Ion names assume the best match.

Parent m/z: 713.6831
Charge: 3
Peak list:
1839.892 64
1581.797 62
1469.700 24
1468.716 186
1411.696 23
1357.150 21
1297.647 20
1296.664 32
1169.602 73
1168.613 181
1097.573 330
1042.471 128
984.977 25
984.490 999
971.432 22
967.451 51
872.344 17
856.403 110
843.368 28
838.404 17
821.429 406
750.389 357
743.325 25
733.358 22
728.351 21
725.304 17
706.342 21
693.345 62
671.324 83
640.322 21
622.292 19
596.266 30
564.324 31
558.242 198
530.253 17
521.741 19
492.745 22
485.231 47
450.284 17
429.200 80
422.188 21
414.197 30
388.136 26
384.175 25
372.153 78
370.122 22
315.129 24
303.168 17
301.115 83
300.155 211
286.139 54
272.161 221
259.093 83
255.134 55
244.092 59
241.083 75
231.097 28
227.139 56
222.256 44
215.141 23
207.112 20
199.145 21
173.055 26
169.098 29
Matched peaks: [(173.055, "int GD"), (231.097, "int EE-CO"), (241.083, "int EE-H2O"), (244.092, "int DQ"), (259.093, "int EE"), (272.161, "a2+"), (286.139, "int LGD"), (300.155, "b2+"), (301.115, "int GDQ"), (315.129, "int DQA"), (370.122, "int EEE-H2O"), (372.153, "int GDQA"), (388.136, "int EEE"), (414.197, "int LGDQ"), (429.200, "b3+"), (450.284, "y3+"), (492.745, "y8++"), (558.242, "b4+"), (564.324, "y4+"), (640.322, "y11-NH3++"), (671.324, "b5+"), (706.342, "y12++"), (728.351, "b6+"), (733.358, "y6-NH3+"), (750.389, "y6+"), (821.429, "y7+"), (843.368, "b7+"), (967.451, "y8-NH3+"), (971.432, "b8+"), (984.490, "y8+"), (984.977, "y17++"), (1042.471, "b9+"), (1097.573, "y9+"), (1168.613, "y10+"), (1296.664, "y11+"), (1411.696, "y12+"), (1468.716, "y13+"), (1581.797, "y14+"), (1839.892, "y16+")]
Best hit: [+57.0215]-IEEELGDQAIYAGENFRK
Reliability: probable, 85%
Modified residues: carbamidomethylation on the N-terminus
Molecular formula: C93H143N25O33
Calculated mass: 2138.0280 Da
Share of listed intensity explained: 84%
Bond coverage: 14 of 17
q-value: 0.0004
Taxon: Verticillium dahliae
Residues whose order the peaks leave open: G13-E14, F16-K18

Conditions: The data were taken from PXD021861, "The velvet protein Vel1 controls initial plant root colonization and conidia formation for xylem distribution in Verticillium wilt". organism=Verticillium dahliae JR2. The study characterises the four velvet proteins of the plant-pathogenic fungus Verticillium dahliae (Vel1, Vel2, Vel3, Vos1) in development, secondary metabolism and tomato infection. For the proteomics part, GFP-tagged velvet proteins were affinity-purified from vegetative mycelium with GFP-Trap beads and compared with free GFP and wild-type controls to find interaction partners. Conditions of this sample: strain: JR2; material: mycelium; medium: potato dextrose medium; time: 72 h growth; extract: GFP-Trap affinity pull-down. Protease used: trypsin. Acquired on Q Exactive HF. Multiply charged fragments may be listed at their singly charged m/z, since the data were charge-deconvoluted.